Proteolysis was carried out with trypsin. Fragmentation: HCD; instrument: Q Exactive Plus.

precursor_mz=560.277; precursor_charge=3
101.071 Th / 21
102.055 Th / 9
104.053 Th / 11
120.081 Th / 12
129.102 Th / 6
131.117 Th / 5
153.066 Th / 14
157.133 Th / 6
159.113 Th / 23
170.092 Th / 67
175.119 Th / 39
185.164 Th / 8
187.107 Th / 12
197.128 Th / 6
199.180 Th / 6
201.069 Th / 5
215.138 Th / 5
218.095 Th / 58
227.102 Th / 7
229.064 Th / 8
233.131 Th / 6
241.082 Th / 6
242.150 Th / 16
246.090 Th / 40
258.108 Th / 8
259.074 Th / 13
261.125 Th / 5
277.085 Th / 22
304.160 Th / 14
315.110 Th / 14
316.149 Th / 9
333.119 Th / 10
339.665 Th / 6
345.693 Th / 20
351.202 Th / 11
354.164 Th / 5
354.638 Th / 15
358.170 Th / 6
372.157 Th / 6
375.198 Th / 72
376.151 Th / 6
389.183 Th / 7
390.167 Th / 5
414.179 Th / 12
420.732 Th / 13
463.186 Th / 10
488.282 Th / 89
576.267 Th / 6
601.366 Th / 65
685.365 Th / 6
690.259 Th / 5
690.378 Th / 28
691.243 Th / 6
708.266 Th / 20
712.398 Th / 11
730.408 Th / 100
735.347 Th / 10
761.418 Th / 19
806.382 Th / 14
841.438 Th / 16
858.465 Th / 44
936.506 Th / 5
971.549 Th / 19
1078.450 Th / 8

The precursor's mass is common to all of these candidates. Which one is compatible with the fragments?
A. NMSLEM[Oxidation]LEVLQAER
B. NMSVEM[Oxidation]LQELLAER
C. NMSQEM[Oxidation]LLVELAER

Select B (NMSVEM[Oxidation]LQELLAER). In terms of matched b and y ions, the counts are 5 for A, 12 for B and 6 for C.

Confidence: confident
Fragment matches:
730.408 → y6
488.282 → y4
375.198 → y3
601.366 → y5
218.095 → a2
858.465 → y7
246.090 → b2
175.119 → y1
159.113 → int SV-CO
277.085 → int EM[Oxidation]
101.071 → imm(Q)
708.266 → b6
971.549 → y8
242.150 → int LQ
841.438 → y7-NH3
304.160 → y2
315.110 → b3-H2O
420.732 → y7-H2O 2+
259.074 → int EM[Oxidation]-H2O
414.179 → b4-H2O
187.107 → int SV
712.398 → y6-H2O
104.053 → imm(M)
333.119 → b3
463.186 → int SVEM[Oxidation]
102.055 → imm(E)
316.149 → int SVE
258.108 → int QE
229.064 → b2-NH3
1078.450 → b9
389.183 → int M[Oxidation]LQ
691.243 → b6-NH3
376.151 → int VEM[Oxidation]
233.131 → int M[Oxidation]L-CO
358.170 → y3-NH3
372.157 → int EM[Oxidation]L-H2O
390.167 → int EM[Oxidation]L
261.125 → int M[Oxidation]L
690.259 → b6-H2O
Probably co-isolated: FAM[Oxidation]LGAAGAIAPEIFGK/3 at m/z 560.63, with y3 351.202, y6 690.378, b8 735.347, y7 761.418, b9 806.382